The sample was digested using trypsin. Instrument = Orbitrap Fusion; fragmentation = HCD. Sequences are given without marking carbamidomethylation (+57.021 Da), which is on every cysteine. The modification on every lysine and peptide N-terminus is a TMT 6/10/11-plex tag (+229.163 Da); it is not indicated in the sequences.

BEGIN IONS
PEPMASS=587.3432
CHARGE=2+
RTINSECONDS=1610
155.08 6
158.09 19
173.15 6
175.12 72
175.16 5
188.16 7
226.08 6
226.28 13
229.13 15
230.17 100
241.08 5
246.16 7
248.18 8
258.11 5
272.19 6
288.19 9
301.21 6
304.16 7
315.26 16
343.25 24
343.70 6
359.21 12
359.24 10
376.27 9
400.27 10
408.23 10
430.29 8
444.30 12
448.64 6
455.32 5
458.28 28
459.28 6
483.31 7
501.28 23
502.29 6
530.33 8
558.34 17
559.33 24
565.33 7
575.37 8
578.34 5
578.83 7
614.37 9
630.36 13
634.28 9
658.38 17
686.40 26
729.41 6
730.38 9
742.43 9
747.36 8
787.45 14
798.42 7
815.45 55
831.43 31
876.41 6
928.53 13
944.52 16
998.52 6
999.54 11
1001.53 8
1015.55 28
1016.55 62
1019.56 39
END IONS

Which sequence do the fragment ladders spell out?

Precursor neutral mass is 1172.672 Da (m/z 587.3432, charge state 2+).

From a start of water plus a proton (19.018), the y ions read from the C-terminal end:
y1 175.12: +156.10 = R
y2 246.16: +71.04 = A
y3 359.24: +113.08 = L/I
y? 730.38: +371.14 = a gap of unknown composition
y? 831.43: +101.05 = T
End of the y ladder to MH+: 342.25 = L/I with the terminal +229.16

Beginning at a proton (1.007), read the b ions from the N-terminus:
b1 343.25: +342.24 = L/I with the terminal +229.16
b2 444.30: +101.05 = T
b3 558.34: +114.04 = N
b4 686.40: +128.06 = Q
b5 815.45: +129.05 = E
b6 928.53: +113.08 = L/I
Gap from the last b ion to MH+ - H2O: 227.14 = a gap that could be A + R, or L/I + N, or Q + V

Matched peptide: LTNQELAR. Calculated mass: 1172.672 Da. The ladders do not distinguish L from I.

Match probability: 99%
Explained peaks:
175.12: y1
246.16: y2
359.24: y3
730.38: y6
831.43: y7
343.25: b1
444.30: b2
558.34: b3
686.40: b4
815.45: b5
928.53: b6
158.09: y1-NH3
229.13: y2-NH3
798.42: b5-NH3
315.26: a1
787.45: a5
578.34: precursor-H2O++
578.83: precursor-NH3++
230.17: cleaved tag